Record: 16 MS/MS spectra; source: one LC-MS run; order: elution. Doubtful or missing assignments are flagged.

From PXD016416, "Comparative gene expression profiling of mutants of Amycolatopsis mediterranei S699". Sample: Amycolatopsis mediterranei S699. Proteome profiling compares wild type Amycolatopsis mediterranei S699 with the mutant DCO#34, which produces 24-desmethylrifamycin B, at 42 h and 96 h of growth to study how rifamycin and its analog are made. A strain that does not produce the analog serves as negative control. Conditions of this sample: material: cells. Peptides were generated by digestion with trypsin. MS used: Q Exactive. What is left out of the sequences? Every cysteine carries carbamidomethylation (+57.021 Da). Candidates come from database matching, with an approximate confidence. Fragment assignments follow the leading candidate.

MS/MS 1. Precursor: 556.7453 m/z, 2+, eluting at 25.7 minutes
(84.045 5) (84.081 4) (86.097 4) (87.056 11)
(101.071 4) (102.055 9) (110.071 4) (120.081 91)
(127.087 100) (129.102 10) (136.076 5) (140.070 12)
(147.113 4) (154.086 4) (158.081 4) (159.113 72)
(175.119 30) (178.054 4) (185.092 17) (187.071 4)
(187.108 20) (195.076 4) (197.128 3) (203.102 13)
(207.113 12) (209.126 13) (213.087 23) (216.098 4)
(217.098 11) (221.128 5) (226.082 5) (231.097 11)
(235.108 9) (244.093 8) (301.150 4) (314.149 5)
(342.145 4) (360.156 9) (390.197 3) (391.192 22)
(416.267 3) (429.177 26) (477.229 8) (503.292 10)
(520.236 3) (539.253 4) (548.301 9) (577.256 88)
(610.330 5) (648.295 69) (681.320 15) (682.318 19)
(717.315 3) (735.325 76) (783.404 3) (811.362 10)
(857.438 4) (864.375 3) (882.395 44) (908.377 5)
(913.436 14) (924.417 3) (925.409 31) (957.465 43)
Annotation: [(120.081, "Imm-F"), (577.256, "y5"), (735.325, "y7"), (648.295, "y6"), (882.395, "y8"), (175.119, "y1"), (213.087, "b2-H2O"), (391.192, "y3"), (203.102, "a2"), (207.113, "internal FS-CO"), (217.098, "internal FS-H2O"), (231.097, "b2"), (235.108, "internal FS"), (360.156, "b3-H2O"), (102.055, "a1"), (84.045, "Imm-E-H2O"), (216.098, "internal SAG"), (187.071, "internal GE"), (520.236, "y4"), (864.375, "y8-H2O"), (717.315, "y7-H2O")]
Leading candidate: ETFSAGESER, 0.99
Elemental formula: C45H69N13O20
Residues whose order the peaks leave open: E1-T2, S8-E9
Another precursor seems to contribute: SVNEGFSGGEK (2+), giving y1 147.113, b2 187.108, b3 301.150, y4 390.197, y5 477.229, y7 681.320

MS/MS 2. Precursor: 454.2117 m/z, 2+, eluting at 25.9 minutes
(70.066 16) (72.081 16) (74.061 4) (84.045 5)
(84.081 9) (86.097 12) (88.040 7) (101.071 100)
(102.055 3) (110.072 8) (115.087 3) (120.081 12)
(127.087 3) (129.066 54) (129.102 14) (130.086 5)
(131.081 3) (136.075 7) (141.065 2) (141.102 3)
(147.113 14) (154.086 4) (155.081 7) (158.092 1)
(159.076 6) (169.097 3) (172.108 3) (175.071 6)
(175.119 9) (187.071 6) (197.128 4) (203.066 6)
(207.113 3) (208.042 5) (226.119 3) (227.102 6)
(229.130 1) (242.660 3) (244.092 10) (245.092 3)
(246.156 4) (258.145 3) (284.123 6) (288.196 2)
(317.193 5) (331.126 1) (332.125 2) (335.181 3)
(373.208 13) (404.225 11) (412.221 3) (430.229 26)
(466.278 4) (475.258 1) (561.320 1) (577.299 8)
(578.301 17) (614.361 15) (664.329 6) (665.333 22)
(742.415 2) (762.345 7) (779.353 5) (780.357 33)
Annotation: [(101.071, "a2"), (129.066, "b2"), (430.229, "y4"), (70.066, "Imm-P"), (129.102, "y1-H2O"), (147.113, "y1"), (373.208, "y3"), (120.081, "Imm-F"), (244.092, "b3"), (84.081, "Imm-K-NH3"), (577.299, "y5"), (88.040, "Imm-D"), (155.081, "internal GP"), (664.329, "y6"), (187.071, "internal AD"), (203.066, "internal DS"), (227.102, "internal PE"), (175.071, "internal DS-CO"), (159.076, "internal AD-CO"), (284.123, "internal GPE"), (130.086, "y1-NH3"), (779.353, "y7"), (84.045, "Imm-E-H2O"), (127.087, "internal GP-CO"), (102.055, "Imm-E"), (258.145, "y2-H2O"), (412.221, "y4-H2O"), (331.126, "b4")]
Leading candidate: GADSFGPEK, 0.99
Elemental formula: C39H58N10O15
Residues whose order the peaks leave open: G1-A2, P7-E8

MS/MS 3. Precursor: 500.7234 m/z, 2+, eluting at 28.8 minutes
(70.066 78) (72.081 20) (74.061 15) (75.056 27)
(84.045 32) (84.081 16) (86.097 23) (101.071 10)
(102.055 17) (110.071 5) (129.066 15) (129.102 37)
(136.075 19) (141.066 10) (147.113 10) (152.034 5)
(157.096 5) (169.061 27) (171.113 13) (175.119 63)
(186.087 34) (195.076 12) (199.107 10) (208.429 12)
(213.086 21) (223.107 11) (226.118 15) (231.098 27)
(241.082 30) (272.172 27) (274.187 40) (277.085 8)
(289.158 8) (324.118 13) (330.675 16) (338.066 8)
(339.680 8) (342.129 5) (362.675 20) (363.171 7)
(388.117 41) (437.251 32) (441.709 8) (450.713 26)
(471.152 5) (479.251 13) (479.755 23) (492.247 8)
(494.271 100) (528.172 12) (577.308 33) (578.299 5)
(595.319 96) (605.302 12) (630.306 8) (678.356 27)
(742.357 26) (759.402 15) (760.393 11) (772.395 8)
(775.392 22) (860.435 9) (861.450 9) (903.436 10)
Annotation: [(494.271, "y4"), (595.319, "y5"), (175.119, "y1"), (388.117, "b3-H2O"), (274.187, "y2"), (577.308, "y5-H2O"), (84.045, "Imm-E-H2O"), (437.251, "y3"), (241.082, "b2-H2O"), (678.356, "y6-CH4SO"), (231.098, "a2"), (742.357, "y6"), (362.675, "y6-H2O++"), (72.081, "Imm-V"), (136.075, "Imm-Y"), (102.055, "a1"), (74.061, "Imm-T"), (289.158, "y5-H2O++"), (277.085, "internal EM[+15.9949]"), (363.171, "y6-NH3++"), (342.129, "b3-CH4SO")]
Leading candidate: EEM[+15.9949]TGYVR, 0.99
Elemental formula: C41H65N11O16S
Residues whose order the peaks leave open: none

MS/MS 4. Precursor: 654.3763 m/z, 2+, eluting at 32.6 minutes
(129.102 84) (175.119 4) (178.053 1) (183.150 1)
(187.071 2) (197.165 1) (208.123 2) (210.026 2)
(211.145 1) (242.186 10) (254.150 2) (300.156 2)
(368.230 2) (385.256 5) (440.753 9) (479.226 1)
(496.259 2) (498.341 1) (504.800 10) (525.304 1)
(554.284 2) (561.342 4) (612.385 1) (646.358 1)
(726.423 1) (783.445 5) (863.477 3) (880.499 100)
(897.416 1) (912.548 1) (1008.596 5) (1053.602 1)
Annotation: [(880.499, "y8"), (242.186, "internal IK"), (504.800, "y9++"), (440.753, "y8++"), (1008.596, "y9"), (783.445, "y7"), (385.256, "y3"), (175.119, "y1"), (561.342, "y10++"), (863.477, "y8-NH3"), (187.071, "b2"), (300.156, "b3"), (368.230, "y3-NH3"), (498.341, "y4"), (211.145, "internal LP"), (525.304, "b5"), (726.423, "y6"), (183.150, "internal LP-CO"), (612.385, "y5")]
Leading candidate: ADIKPGNNLPLR, 0.99
Elemental formula: C57H98N18O17
Residues whose order the peaks leave open: A1-D2, P10-L11

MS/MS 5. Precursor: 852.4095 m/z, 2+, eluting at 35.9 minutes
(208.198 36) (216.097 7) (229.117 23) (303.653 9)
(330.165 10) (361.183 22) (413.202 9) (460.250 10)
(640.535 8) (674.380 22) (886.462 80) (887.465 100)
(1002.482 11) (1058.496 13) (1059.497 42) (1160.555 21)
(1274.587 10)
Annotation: [(886.462, "y8"), (229.117, "b2"), (361.183, "y3"), (674.380, "y6"), (460.250, "y4"), (330.165, "b3"), (413.202, "b4-H2O"), (216.097, "internal TN")]
Leading candidate: IDTTNTGDPDTLVGER, 0.90
Elemental formula: C69H114N20O30
Residues whose order the peaks leave open: I1-D2, T4-D8, P9-D10, T11-L12, G14-R16

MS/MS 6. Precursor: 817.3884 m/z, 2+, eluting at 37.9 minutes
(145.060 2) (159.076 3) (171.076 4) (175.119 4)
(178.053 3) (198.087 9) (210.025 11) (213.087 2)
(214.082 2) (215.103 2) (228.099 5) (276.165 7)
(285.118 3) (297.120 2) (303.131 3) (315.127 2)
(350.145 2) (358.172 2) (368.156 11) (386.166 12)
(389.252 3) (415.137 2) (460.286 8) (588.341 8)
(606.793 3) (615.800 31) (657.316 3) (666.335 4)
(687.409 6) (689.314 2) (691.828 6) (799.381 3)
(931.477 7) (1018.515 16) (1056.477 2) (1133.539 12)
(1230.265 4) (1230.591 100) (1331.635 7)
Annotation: [(1230.591, "y11"), (615.800, "y11++"), (1018.515, "y9"), (386.166, "b5-H2O"), (1133.539, "y10"), (198.087, "b3-H2O"), (588.341, "y5"), (460.286, "y4"), (931.477, "y8"), (1331.635, "y12"), (276.165, "y2"), (687.409, "y6"), (666.335, "y12++"), (175.119, "y1"), (159.076, "b2"), (657.316, "y12-H2O++"), (285.118, "b4-H2O"), (389.252, "y3"), (303.131, "b4"), (606.793, "y11-H2O++"), (213.087, "internal PD"), (145.060, "internal SG")]
Leading candidate: ASGSTPDSDEVQAITR, 0.99
Elemental formula: C65H108N20O29
Residues whose order the peaks leave open: A1-S2, G3-S4, D9-E10

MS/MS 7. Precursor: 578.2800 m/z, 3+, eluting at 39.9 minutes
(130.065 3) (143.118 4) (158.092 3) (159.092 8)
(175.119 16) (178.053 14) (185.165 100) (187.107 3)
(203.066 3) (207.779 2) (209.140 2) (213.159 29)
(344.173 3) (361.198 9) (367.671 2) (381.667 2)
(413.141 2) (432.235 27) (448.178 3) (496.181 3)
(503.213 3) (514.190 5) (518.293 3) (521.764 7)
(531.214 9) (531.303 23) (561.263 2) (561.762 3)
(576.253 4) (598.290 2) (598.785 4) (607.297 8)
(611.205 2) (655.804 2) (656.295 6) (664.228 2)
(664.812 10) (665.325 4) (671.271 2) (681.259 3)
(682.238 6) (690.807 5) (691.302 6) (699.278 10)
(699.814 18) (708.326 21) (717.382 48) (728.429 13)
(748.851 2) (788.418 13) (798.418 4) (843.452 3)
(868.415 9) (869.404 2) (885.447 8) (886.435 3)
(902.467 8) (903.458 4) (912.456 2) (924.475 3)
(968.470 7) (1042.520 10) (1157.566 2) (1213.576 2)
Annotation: [(175.119, "y1"), (728.429, "y6"), (159.092, "Imm-W"), (576.253, "b5"), (503.213, "b8++"), (843.452, "y7"), (518.293, "y4"), (158.092, "y1-NH3"), (748.851, "y12++"), (381.667, "b6++"), (209.140, "a2")]
Leading candidate: HVSHDWQDPLETIR, 0.90
Elemental formula: C76H113N23O24
Residues whose order the peaks leave open: H1-V2, S3-D5, P9-L10, E11-I13

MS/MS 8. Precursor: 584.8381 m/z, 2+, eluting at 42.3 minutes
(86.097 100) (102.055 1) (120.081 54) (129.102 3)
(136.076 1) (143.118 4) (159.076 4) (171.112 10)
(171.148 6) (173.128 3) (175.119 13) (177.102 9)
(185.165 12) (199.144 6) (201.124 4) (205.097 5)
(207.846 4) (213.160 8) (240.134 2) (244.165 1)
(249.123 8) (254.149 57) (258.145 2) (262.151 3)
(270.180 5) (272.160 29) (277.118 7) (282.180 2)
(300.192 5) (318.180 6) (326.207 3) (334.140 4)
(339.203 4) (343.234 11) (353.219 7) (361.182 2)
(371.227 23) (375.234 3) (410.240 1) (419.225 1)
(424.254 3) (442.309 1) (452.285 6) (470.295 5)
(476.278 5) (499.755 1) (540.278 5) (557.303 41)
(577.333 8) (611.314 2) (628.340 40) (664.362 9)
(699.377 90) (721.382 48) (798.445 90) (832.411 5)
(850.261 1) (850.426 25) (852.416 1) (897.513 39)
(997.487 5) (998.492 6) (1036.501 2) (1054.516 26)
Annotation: [(86.097, "Imm-L/I"), (699.377, "y7"), (798.445, "y8"), (254.149, "b3-H2O"), (557.303, "y5"), (628.340, "y6"), (897.513, "y9"), (272.160, "b3"), (371.227, "b4"), (175.119, "y1"), (185.165, "internal IV-CO"), (343.234, "a4"), (213.160, "internal IV"), (353.219, "b4-H2O"), (199.144, "internal VV"), (452.285, "b5-H2O"), (171.148, "internal VV-CO"), (540.278, "y5-NH3"), (270.180, "internal VVA"), (300.192, "internal SIV"), (470.295, "b5"), (201.124, "internal SI"), (159.076, "b2"), (339.203, "internal VAAP"), (173.128, "internal SI-CO"), (361.182, "y3"), (611.314, "y6-NH3"), (240.134, "internal AAP"), (282.180, "internal SIV-H2O"), (102.055, "Imm-E"), (244.165, "a3")]
Leading candidate: ASIVVAAPVGER, 0.99
Elemental formula: C51H89N15O16
Residues whose order the peaks leave open: A1-S2, P8-V9, G10-E11
Another precursor seems to contribute: IGFEGSTTISR (2+), giving b2 171.112, y2 262.151, b3 318.180, y3 375.234, y4 476.278, y5 577.333, y6 664.362, y7 721.382, y8 850.426, y9 997.487, y10 1054.516

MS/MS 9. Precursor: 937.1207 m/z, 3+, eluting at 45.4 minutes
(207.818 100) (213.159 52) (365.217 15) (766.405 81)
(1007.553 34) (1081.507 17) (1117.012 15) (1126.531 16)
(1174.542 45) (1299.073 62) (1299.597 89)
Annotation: [(766.405, "y8"), (1299.073, "y26++"), (213.159, "b2"), (1007.553, "y11"), (365.217, "y3")]
Leading candidate: IVSYDAAGGRYEENGGYAGIGSGSLFAK, 0.60

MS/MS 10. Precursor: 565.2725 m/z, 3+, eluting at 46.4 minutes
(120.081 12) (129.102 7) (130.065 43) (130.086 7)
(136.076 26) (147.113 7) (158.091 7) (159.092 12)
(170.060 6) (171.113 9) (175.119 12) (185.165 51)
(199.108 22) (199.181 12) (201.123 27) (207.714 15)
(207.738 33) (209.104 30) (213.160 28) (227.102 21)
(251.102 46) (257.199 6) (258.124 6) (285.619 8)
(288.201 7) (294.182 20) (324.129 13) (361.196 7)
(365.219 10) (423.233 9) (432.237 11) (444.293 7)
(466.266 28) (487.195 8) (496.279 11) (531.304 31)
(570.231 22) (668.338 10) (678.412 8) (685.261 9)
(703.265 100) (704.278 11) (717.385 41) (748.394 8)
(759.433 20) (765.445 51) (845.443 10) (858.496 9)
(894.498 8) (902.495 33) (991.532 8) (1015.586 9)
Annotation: [(703.265, "b6"), (765.445, "y7"), (209.104, "b2"), (466.266, "y4"), (136.076, "Imm-Y"), (570.231, "b5-H2O"), (294.182, "y2"), (324.129, "b3"), (120.081, "Imm-F"), (496.279, "y9++"), (365.219, "y3"), (685.261, "b6-H2O"), (678.412, "y6"), (285.619, "b5-H2O++"), (487.195, "b4"), (894.498, "y8"), (991.532, "y9"), (129.102, "y1-H2O"), (130.086, "y1-NH3"), (147.113, "y1")]
Leading candidate: HADYTDPESLVTAFK, 0.99
Elemental formula: C76H112N18O26
Residues whose order the peaks leave open: H1-A2, T5-D6, L10-V11

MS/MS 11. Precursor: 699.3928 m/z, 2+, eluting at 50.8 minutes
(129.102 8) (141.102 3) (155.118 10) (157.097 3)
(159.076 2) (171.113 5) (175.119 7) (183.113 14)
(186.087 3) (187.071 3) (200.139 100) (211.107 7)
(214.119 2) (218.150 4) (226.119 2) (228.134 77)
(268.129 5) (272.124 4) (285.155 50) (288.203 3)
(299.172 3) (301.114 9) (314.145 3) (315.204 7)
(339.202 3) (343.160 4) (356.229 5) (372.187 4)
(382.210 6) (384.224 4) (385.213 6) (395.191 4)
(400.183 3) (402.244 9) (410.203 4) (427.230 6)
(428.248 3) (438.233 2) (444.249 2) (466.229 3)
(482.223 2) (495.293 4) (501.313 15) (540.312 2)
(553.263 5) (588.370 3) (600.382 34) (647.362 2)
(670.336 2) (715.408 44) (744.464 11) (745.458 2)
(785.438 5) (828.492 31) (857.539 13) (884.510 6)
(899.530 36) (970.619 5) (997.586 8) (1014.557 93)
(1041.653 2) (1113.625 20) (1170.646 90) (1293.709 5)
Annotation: [(200.139, "a2"), (1014.557, "y9"), (1170.646, "y11"), (228.134, "b2"), (285.155, "b3"), (715.408, "y6"), (899.530, "y8"), (600.382, "y5"), (828.492, "y7"), (1113.625, "y10"), (501.313, "y4"), (402.244, "y3"), (129.102, "internal GV-CO"), (175.119, "y1"), (211.107, "b2-NH3"), (356.229, "a4"), (553.263, "b6-NH3"), (268.129, "b3-NH3"), (272.124, "internal GVD"), (384.224, "b4"), (343.160, "internal GVDA"), (288.203, "y2"), (187.071, "internal DA"), (157.097, "internal GV"), (159.076, "internal DA-CO"), (482.223, "b5-NH3"), (214.119, "internal VN")]
Leading candidate: NLGVDALDVVNLR, 0.99
Elemental formula: C60H104N18O20
Residues whose order the peaks leave open: N1-L2
Another precursor seems to contribute: LGANAILGVSLAVAK (2+), giving b2 171.113, y2 218.150, b5 427.230, b6 540.312, y6 588.370, y8 744.464, y9 857.539

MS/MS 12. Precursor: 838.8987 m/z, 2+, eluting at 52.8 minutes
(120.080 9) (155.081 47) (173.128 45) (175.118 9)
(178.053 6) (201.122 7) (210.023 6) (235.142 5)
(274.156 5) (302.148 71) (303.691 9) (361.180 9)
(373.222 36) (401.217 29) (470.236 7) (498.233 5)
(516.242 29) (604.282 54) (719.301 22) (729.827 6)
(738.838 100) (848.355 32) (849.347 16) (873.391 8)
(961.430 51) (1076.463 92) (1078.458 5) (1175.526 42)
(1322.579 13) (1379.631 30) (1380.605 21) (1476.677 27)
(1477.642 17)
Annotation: [(738.838, "y13++"), (1076.463, "y9"), (302.148, "internal PGF"), (604.282, "y5"), (961.430, "y8"), (155.081, "internal PG"), (173.128, "a2"), (1175.526, "y10"), (848.355, "y7"), (1379.631, "y12"), (401.217, "internal PGFV"), (516.242, "internal PGFVD"), (1476.677, "y13"), (719.301, "y6"), (1322.579, "y11"), (175.118, "y1"), (361.180, "y3"), (120.080, "Imm-F"), (201.122, "b2"), (729.827, "y13-H2O++")]
Leading candidate: SIPGFVDLEDGWGER, 0.99
Elemental formula: C75H109N19O25
Residues whose order the peaks leave open: S1-I2, G11-W12, G13-E14

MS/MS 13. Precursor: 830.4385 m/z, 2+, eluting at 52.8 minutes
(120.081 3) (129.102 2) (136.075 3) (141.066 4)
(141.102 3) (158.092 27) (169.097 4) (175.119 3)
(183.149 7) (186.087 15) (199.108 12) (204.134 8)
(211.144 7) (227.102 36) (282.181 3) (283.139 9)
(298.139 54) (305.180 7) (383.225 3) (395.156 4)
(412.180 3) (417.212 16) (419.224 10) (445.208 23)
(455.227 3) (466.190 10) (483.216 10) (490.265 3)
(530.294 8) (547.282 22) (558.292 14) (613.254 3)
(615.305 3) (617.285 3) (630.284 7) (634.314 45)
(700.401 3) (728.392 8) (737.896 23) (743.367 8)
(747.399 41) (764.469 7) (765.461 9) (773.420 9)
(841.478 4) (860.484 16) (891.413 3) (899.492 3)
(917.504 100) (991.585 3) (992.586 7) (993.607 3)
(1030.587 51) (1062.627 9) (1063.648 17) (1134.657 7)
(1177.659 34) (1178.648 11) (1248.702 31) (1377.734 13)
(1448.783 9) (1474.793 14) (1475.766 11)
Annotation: [(917.504, "y10"), (298.139, "internal APE"), (1030.587, "y11"), (634.314, "y7"), (747.399, "y8"), (227.102, "internal PE"), (1177.659, "y12"), (1248.702, "y13"), (158.092, "a2"), (445.208, "internal PEAF"), (737.896, "y15++"), (547.282, "y6"), (860.484, "y9"), (186.087, "b2"), (1474.793, "y15"), (558.292, "internal PEAFL"), (1377.734, "y14"), (199.108, "internal PE-CO"), (466.190, "b5-NH3"), (483.216, "b5"), (419.224, "y4"), (283.139, "b3"), (773.420, "y16++"), (743.367, "b7"), (204.134, "y2"), (305.180, "y3"), (630.284, "b6"), (169.097, "internal AP"), (395.156, "b4-NH3"), (120.081, "Imm-F"), (490.265, "y5"), (412.180, "b4"), (617.285, "y7-NH3"), (899.492, "y10-H2O"), (455.227, "a5"), (141.102, "internal AP-CO"), (613.254, "b6-NH3"), (129.102, "y1-H2O")]
Leading candidate: NAPEAFLGLLSGANTGK, 0.99
Elemental formula: C73H118N20O24
Residues whose order the peaks leave open: G16-K17
Another precursor seems to contribute: LPAENAANISYLLLR (2+), giving y1 175.119, b2 211.144, b3 282.181, y6 764.469, y8 991.585, y9 1062.627

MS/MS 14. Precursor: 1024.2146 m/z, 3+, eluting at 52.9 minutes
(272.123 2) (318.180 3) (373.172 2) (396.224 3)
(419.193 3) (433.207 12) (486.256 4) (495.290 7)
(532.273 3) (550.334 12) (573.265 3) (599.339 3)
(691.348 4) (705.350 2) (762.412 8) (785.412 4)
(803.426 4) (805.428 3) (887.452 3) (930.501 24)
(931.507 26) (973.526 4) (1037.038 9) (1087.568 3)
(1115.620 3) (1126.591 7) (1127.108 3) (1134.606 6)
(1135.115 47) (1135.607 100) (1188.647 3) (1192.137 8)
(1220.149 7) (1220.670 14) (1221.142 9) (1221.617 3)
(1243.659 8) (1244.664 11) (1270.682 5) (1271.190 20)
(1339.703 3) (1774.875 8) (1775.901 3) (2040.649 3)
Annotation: [(931.507, "y8 isotope"), (930.501, "y8"), (433.207, "b4"), (550.334, "y4"), (762.412, "y6"), (495.290, "internal PVGAAV"), (1134.606, "y23++"), (785.412, "b8-H2O"), (803.426, "b8"), (532.273, "b5"), (887.452, "y17++"), (396.224, "internal PVGAA"), (318.180, "b3"), (1115.620, "y10"), (373.172, "internal DVTG")]
Leading candidate: GFLDVTGLPVGAAVSSEQVGAGKPAPDVYLR, 0.90
Elemental formula: C138H220N36O43
Residues whose order the peaks leave open: G1-L3, T6-L8, P9-V14, S15-A21, G22-K23, P24-A25, P26-D27, V28-R31

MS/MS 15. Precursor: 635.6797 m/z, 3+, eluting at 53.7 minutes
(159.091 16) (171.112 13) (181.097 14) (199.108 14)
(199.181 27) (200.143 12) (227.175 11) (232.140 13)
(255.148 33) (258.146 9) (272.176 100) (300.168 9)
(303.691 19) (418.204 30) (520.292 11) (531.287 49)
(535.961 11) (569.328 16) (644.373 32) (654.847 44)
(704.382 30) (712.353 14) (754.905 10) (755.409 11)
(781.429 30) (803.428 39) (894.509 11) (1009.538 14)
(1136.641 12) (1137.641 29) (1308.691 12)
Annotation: [(272.176, "a2"), (531.287, "y5"), (654.847, "y12++"), (803.428, "y15++"), (644.373, "y6"), (418.204, "y4"), (781.429, "y7"), (704.382, "y13++"), (199.181, "internal LI-CO"), (159.091, "Imm-W"), (181.097, "y3++"), (1009.538, "y9"), (199.108, "internal PT"), (232.140, "y2"), (171.112, "internal IG"), (1308.691, "y12"), (227.175, "internal LI"), (755.409, "y14++ isotope"), (894.509, "y8"), (754.905, "y14++"), (300.168, "b2"), (258.146, "internal TVG")]
Leading candidate: WLPTVGELDLHLIGEGR, 0.99
Elemental formula: C87H137N23O25
Residues whose order the peaks leave open: W1-L2, G6-L8, G16-R17

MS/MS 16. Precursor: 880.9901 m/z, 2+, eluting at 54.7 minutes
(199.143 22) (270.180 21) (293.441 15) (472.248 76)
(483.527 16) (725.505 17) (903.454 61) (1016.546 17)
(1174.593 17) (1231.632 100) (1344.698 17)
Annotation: [(1231.632, "y12"), (472.248, "y4"), (903.454, "y8"), (199.143, "b2"), (270.180, "b3"), (1016.546, "y9")]
Leading candidate: VVAFLGGTIGNFLPAER, 0.90
Elemental formula: C82H129N21O22
Residues whose order the peaks leave open: F4-L5, G6-T8, G10-L13, P14-R17